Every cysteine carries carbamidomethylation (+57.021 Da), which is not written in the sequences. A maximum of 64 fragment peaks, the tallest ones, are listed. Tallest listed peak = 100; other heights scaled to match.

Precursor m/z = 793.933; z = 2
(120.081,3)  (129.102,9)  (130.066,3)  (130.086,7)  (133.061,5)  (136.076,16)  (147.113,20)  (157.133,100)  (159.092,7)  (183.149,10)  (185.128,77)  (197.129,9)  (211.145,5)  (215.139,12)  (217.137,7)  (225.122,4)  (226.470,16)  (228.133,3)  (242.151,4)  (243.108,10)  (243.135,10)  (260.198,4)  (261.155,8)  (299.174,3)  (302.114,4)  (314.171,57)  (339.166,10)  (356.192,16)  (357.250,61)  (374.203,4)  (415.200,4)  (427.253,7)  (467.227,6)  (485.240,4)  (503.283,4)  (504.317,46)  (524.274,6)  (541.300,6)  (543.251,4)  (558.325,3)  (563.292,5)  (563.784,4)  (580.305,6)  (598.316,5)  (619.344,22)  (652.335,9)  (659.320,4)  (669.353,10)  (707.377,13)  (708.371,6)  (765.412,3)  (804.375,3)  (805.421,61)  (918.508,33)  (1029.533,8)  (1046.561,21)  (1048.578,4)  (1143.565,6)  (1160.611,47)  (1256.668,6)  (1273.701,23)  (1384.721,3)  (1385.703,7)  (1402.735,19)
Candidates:
1. AIELNQIWDFPIK [almost certain]
Molecular formula: C76H115N17O20 | Cleavages seen: 11 of 12 | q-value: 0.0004 | Observed mass: 1585.851 Da
Fragment ions:
* 157.133 = a2
* 185.128 = b2
* 805.421 = y6
* 357.250 = y3
* 314.171 = b3
* 1160.611 = y9
* 504.317 = y4
* 918.508 = y7
* 1273.701 = y10
* 619.344 = y5
* 1046.561 = y8
* 147.113 = y1
* 1402.735 = y11
* 356.192 = int. LNQ
* 215.139 = int. IE-CO
* 669.353 = b6
* 183.149 = int. PI-CO
* 243.135 = int. IE
* 243.108 = int. NQ
* 652.335 = b6-NH3
* 129.102 = y1-H2O
* 1029.533 = y8-NH3
* 1385.703 = y11-NH3
* 159.092 = imm. W
* 427.253 = b4
* 130.086 = y1-NH3
* 524.274 = b5-NH3
* 1256.668 = y10-NH3
* 541.300 = b5
* 211.145 = int. PI
* 415.200 = int. IWD
* 225.122 = int. IE-H2O
* 260.198 = y2
* 242.151 = int. QI
* 302.114 = int. WD
* 120.081 = imm. F
* 765.412 = b7-NH3
* 1384.721 = y11-H2O
* 228.133 = int. LN

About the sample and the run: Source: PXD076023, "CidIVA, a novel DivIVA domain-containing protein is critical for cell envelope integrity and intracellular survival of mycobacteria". Conditions of this sample: organism: Mycobacterium smegmatis; material: cell lysate immunoprecipitate; treatment: anti-FLAG pull-down; time: 12 h growth. The digestion used trypsin. Precursors were fragmented using HCD; instrument: orbitrap.